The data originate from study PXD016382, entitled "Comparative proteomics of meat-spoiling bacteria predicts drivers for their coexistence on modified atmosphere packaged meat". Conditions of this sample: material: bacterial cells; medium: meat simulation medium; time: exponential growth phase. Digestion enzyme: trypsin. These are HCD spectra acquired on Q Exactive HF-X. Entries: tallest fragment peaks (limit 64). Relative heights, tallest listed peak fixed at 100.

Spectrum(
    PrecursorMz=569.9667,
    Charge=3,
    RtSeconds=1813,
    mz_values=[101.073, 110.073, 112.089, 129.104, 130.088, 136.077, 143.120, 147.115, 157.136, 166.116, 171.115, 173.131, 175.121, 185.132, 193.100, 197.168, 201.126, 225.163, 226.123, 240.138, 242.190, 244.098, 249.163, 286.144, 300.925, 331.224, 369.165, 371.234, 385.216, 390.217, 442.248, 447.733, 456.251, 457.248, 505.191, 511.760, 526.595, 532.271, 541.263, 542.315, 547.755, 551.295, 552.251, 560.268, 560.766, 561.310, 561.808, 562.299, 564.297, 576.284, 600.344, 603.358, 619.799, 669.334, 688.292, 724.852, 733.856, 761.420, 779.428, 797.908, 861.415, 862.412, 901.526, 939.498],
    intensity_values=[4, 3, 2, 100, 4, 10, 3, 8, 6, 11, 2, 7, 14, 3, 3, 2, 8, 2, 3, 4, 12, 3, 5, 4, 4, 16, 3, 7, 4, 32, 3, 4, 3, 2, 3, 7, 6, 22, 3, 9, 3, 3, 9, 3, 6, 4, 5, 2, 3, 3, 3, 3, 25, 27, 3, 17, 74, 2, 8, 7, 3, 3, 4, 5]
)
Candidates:
#1 LKEVSEQN(+0.98)GYIDRR, probability 0.99
Modified residues: deamidation on N8; Chemical formula: C72H118N22O26; Calculated mass: 1706.8588 Da; Precursor error: +11.4 ppm; Matched intensity: 56%; Cleavages seen: 10 of 13; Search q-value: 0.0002; Measured neutral mass: 1706.878 Da; Stretches of unproven order: G9-D12
Peaks accounted for:
101.073 immonium Q
112.089 immonium R-NH3
136.077 immonium Y
166.116 y2^2+
175.121 y1
225.163 b2-NH3
242.190 b2
244.098 internal-QN(+0.98)
331.224 y2
371.234 b3
390.217 y6^2+
447.733 y7^2+
511.760 y8^2+
532.271 y13^3+
542.315 y4-NH3
564.297 precursor-NH3^3+
576.284 y9^2+
619.799 y10^2+
669.334 y11^2+
724.852 y12-H2O^2+
733.856 y12^2+
761.420 y6-H2O
779.428 y6
797.908 y13^2+